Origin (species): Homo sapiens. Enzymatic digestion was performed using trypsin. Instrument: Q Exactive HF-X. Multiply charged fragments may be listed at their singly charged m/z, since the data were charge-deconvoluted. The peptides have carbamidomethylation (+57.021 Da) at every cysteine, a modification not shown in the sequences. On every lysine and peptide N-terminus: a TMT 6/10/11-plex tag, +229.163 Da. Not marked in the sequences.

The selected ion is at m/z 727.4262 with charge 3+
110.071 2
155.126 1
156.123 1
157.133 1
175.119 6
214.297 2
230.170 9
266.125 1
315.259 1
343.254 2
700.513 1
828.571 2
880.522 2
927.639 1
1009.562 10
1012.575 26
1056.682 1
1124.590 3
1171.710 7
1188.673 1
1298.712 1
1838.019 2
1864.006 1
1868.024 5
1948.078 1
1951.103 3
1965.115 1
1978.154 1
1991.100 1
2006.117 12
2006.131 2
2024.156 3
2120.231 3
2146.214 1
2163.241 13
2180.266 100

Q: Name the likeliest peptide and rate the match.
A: LKQVEDEKNSFR - high

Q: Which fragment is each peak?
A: 175.119 = y1+, 230.170 = tag ion, 315.259 = a1+, 343.254 = b1+, 700.513 = b2+, 828.571 = b3+, 880.522 = y5+, 927.639 = b4+, 1009.562 = y6+, 1056.682 = b5+, 1124.590 = y7+, 1171.710 = b6+, 1838.019 = y11+, 2180.266 = prec+

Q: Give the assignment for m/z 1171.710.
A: The ion observed at m/z 1171.710 is b6+. It represents the first 6 residues (LKQVED), charge 1+.